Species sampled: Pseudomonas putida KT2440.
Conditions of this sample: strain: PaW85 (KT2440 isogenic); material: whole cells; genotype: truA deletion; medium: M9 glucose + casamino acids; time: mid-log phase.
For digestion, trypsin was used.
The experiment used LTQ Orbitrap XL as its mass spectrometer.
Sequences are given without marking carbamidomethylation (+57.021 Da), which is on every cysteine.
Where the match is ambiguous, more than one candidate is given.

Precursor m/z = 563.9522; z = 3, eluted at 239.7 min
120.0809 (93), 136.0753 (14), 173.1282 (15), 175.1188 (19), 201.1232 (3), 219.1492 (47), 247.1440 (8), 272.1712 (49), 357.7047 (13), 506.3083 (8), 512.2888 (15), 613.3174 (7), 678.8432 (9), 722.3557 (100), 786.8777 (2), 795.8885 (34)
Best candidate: VFSMSDVFRDFALR
Match confidence: confident, 99%
Other possibilities: n/a
Mods: none; Theoretical neutral mass: 1688.8345 Da; Precursor mass error: +0.2 ppm; Intensity explained: 78%; Bonds covered: 7 of 13; Species: Pseudomonas putida; Stretches of unproven order: S5-D6, V7-D10, F11-L13
Peak labels:
175.1188: y1
506.3083: y4
512.2888: y8 2+
613.3174: y10 2+
678.8432: y11 2+
722.3557: y12 2+
795.8885: y13 2+
247.1440: b2
786.8777: y13-H2O 2+
219.1492: a2
120.0809: imm. F